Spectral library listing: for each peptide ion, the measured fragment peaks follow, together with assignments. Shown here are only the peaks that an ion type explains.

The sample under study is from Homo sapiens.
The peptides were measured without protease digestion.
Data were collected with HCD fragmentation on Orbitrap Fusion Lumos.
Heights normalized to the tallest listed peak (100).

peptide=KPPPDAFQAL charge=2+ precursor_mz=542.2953
{120.081, 100} immonium F
{132.102, 75} y1
{881.451, 71} b8
{606.326, 62} b6
{753.397, 48} b7
{952.488, 38} b9
{226.155, 32} b2
{203.139, 31} y2
{858.438, 15} y8
{864.422, 13} b8-NH3
{313.188, 11} y3-H2O
Reliability: 0.99

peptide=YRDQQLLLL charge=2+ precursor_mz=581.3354
{917.484, 100} b7
{804.400, 58} b6
{691.316, 26} b5
{245.186, 26} y2
{889.489, 25} a7
{136.076, 20} immonium Y
{1030.568, 18} b8
{402.703, 13} b6^2
{776.406, 12} a6
{346.161, 10} b5^2
{394.190, 7} b6-NH3^2
{227.175, 7} y2-H2O
{132.102, 7} y1
{1002.574, 6} a8
{459.245, 6} b7^2
{900.459, 5} b7-NH3
{787.375, 4} b6-NH3
{563.258, 4} b4
{450.736, 3} b7-NH3^2
{450.241, 3} b7-H2O^2
{663.322, 2} a5
{337.649, 2} b5-NH3^2
{674.289, 2} b5-NH3
Reliability: 0.99